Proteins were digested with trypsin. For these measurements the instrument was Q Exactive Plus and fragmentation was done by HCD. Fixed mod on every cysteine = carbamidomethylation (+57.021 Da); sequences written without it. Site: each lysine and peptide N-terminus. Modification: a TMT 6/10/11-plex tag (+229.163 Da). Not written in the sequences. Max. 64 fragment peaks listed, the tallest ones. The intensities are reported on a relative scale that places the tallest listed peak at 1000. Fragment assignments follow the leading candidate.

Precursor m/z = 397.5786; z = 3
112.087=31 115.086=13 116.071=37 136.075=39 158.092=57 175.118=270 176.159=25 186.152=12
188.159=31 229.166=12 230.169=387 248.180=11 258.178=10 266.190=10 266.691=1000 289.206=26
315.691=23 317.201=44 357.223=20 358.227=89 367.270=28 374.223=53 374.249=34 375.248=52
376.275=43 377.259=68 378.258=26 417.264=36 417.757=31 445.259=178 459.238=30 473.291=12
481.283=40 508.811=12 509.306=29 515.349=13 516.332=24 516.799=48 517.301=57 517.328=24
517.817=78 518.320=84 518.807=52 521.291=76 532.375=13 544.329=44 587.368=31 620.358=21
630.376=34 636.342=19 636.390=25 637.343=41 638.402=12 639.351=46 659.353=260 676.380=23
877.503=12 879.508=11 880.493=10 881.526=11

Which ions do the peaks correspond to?
175.118  y1 +R
532.375  y2 +K
266.691  y2^2
317.201  b1 +S
374.223  b2 +G
445.259  b3 +A
544.329  b4 +V
659.353  b5 +D
508.811  b6^2 +K
158.092  y1-NH3
515.349  y2-NH3
258.178  y2-NH3^2
630.376  y3-NH3
315.691  y3-NH3^2
289.206  a1
417.264  a3
516.332  a4
473.291  DK internal
112.087  immonium R-NH3
230.169  intact tag

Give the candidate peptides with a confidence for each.
SGAVDKR
P(correct): 95%
Not ruled out: none